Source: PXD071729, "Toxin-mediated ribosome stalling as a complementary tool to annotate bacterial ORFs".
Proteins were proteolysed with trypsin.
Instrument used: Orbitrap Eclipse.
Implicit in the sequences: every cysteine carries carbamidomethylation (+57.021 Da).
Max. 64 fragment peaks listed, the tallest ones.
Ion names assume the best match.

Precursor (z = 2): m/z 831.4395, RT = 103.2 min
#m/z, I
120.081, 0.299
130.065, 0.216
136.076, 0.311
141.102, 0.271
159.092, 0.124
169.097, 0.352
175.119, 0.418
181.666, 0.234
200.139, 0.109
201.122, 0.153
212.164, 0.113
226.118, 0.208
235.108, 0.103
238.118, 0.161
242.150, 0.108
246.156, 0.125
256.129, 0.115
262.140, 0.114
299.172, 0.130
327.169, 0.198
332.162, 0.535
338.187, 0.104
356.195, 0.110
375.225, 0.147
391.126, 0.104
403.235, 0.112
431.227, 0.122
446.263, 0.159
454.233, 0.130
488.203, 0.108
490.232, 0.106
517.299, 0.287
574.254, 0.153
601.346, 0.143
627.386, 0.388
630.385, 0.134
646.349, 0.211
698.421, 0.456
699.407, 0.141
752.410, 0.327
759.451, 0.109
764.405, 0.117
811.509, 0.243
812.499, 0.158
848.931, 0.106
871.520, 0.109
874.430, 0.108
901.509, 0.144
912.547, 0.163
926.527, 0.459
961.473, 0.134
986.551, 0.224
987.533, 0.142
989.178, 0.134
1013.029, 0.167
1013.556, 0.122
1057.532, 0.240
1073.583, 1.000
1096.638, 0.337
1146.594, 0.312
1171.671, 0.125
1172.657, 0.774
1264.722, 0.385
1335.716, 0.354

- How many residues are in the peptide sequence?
  A total of 16 residues.

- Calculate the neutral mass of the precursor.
  1660.864 Da, the result of (m/z minus 1.00728) times 2.

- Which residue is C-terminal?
  K, that is, lysine.

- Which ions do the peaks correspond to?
  262.140 = y2; 375.225 = y3; 446.263 = y4; 517.299 = y5; 630.385 = y6; 871.520 = y8; 986.551 = y9; 1073.583 = y10; 1172.657 = y11; 1335.716 = y12; 752.410 = y14²⁺; 256.129 = b3; 327.169 = b4; 490.232 = b5; 238.118 = b3-H2O; 299.172 = a4; 332.162 = PAY internal; 431.227 = PAYV internal; 136.076 = imm. Y

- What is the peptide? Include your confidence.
  ASPAYVSDQLLAALDK
Assignment confidence: almost certain, 99%
Other possibilities: nothing close

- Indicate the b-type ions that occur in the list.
  b3, b4 and b5.

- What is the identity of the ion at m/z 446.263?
  m/z 446.263 is assigned as y4, that is, the last 4 residues (ALDK), charge 1+.

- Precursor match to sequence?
  -1.7 ppm, based on a calculated m/z of 831.4409.